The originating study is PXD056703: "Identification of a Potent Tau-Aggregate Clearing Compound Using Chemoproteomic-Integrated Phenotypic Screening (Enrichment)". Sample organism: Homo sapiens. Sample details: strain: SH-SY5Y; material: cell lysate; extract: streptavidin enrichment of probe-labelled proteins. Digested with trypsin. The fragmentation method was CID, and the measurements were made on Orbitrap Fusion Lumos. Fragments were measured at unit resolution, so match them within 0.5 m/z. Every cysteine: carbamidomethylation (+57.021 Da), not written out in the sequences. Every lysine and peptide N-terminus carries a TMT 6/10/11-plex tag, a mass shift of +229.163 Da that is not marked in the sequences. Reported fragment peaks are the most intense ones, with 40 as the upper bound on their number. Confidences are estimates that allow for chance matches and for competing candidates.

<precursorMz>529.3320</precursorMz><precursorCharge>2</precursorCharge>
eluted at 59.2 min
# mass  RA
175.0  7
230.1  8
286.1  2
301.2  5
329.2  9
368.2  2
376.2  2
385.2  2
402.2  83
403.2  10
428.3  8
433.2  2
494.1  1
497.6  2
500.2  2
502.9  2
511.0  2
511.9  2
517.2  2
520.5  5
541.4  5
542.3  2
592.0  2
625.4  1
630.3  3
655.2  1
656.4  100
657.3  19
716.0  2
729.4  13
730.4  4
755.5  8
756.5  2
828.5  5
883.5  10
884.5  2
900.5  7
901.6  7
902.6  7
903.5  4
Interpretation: VVIDVQR
Certainty: almost certain, 99%
Could also be: none in contention
Formula: C44[13C]4H85N12[15N]O13
Error: +0.0 ppm
Share of listed intensity explained: 82%
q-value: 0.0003
Assigned peaks: 656.4 b4; 402.2 y3; 657.3 b4 13C; 729.4 y6; 403.2 y3 13C; 883.5 b6; 329.2 b1; 755.5 b5; 428.3 b2; 175.0 y1; 301.2 a1; 541.4 b3; 520.5 precursor-H2O 2+; 730.4 y6 13C; 630.3 y5; 286.1 y2-NH3; 884.5 b6 13C; 542.3 b3 13C; 756.5 b5 13C